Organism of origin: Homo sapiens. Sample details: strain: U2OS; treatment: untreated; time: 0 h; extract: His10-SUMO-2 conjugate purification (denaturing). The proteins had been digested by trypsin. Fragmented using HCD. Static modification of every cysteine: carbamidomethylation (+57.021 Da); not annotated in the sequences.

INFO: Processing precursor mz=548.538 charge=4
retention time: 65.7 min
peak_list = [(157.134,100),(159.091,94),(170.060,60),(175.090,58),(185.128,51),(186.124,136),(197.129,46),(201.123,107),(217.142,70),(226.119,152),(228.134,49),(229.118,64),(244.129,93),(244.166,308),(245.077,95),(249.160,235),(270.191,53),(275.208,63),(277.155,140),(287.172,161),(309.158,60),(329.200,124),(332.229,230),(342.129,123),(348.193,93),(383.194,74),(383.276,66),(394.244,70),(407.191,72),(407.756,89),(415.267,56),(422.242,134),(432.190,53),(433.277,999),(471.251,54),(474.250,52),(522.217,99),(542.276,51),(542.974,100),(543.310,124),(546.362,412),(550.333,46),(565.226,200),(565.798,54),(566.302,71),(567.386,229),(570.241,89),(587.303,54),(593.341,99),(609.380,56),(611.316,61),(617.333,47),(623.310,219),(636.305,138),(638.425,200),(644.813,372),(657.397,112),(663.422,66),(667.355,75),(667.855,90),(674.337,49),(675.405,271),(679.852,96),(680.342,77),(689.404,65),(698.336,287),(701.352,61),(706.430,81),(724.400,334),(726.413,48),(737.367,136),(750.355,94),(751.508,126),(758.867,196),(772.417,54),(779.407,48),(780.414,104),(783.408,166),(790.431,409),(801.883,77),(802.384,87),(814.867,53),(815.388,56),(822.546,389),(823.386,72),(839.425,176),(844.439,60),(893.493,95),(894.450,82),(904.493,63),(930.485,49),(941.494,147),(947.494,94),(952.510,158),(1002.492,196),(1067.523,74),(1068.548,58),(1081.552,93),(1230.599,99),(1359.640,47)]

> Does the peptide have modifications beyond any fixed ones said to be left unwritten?
Yes - carbamylation on the N-terminus.

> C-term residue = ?
Lysine, K.

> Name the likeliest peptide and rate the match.
(+43.01)-DKYDIRIPEDLDEITGKK, almost certain

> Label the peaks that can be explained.
217.142 (y4++); 275.208 (y2); 287.172 (internal-TGK); 329.200 (y6-H2O++); 332.229 (y3); 342.129 (internal-PED); 383.276 (internal-IRI); 407.191 (internal-KYD); 415.267 (y4-H2O); 432.190 (b3-H2O); 433.277 (y4); 474.250 (b7++); 542.974 (y14+++); 543.310 (y14+++ 13C); 546.362 (y5); 565.226 (b4); 570.241 (internal-PEDLD); 587.303 (b9++); 644.813 (b10++); 657.397 (y6-H2O); 675.405 (y6); 701.352 (b11++); 750.355 (b12-NH3++); 758.867 (b12++); 772.417 (y7-H2O); 790.431 (y7); 823.386 (b13++); 947.494 (b7)

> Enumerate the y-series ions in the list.
y2, y3, y4, y5, y6, y7 and y14.